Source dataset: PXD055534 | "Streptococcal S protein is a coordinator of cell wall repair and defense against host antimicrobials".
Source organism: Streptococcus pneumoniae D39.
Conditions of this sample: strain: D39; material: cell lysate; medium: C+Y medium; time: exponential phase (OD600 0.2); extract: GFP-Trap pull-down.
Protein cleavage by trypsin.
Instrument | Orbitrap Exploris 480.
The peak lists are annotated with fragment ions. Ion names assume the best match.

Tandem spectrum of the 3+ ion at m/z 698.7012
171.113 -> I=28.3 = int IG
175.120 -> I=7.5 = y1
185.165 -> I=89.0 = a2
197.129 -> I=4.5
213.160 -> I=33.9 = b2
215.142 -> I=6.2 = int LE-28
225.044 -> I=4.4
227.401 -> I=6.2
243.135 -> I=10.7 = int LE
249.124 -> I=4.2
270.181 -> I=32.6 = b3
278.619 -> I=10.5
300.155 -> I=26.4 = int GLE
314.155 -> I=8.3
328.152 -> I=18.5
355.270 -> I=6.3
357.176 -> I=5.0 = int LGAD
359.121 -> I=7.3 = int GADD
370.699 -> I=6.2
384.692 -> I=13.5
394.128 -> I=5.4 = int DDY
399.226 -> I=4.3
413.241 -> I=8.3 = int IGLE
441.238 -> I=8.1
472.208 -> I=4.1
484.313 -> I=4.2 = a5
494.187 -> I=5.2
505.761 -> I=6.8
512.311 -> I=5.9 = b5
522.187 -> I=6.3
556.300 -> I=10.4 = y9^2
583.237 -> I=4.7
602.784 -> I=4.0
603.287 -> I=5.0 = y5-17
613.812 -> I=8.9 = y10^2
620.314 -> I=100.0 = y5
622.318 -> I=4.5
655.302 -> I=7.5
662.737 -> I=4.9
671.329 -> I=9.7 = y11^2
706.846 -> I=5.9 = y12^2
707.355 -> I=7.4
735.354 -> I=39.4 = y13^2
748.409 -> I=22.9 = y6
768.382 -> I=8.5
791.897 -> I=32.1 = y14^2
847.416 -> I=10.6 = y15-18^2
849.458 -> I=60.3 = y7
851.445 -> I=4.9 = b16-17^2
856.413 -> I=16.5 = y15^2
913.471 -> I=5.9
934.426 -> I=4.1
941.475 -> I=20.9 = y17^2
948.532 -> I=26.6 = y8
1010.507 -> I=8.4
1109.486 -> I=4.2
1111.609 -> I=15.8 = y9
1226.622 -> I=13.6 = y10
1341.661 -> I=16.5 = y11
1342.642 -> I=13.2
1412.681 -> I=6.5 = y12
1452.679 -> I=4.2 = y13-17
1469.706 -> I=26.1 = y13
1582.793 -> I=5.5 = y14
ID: VIGLELGADDYVTKPFSNR
Confidence: 0.99
Next best: n/a
Mods: none; Calculated mass: 2093.0793 Da; Bond coverage: 14 of 18; Protein match: Transcriptional regulatory protein WalR (walR, A0A0H2ZN37); Species: Streptococcus pneumoniae